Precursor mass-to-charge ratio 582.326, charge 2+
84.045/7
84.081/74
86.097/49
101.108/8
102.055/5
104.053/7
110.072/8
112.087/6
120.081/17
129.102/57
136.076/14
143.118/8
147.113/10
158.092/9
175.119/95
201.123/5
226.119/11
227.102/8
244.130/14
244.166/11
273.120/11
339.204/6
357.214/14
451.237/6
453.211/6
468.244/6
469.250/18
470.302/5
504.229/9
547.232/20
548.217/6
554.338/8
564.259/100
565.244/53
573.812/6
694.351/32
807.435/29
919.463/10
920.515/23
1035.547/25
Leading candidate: KDILIQYDR - 99%
Modified residues: none
Monoisotopic mass: 1162.6346 Da
Share of listed intensity explained: 55%
Backbone bonds with an ion: 6 of 8
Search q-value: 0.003
Measured neutral mass: 1162.637 Da
Order not shown by the fragments: I5-Q6, Y7-D8
Matched peaks: 175.119 y_1+, 84.081 imm K-NH3, 86.097 imm L/I, 694.351 y_5+, 807.435 y_6+, 1035.547 y_8+, 920.515 y_7+, 357.214 b_3+, 244.130 b_2+, 136.076 imm Y, 226.119 b_2-H2O+, 273.120 y_2-NH3+, 158.092 y_1-NH3+, 101.108 a_1+, 227.102 b_2-NH3+, 84.045 imm Q-NH3, 573.812 prec-NH3++, 453.211 y_3+, 112.087 imm R-NH3, 339.204 b_3-H2O+, 470.302 b_4+

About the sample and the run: Sampled organism(s): Homo sapiens. Sample conditions: material: anti-Flag immunoprecipitate from whole-cell lysate; extract: Flag affinity pull-down, SDS-PAGE gel bands. Digestion: trypsin. Acquisition details: instrument Q Exactive HF, fragmentation HCD.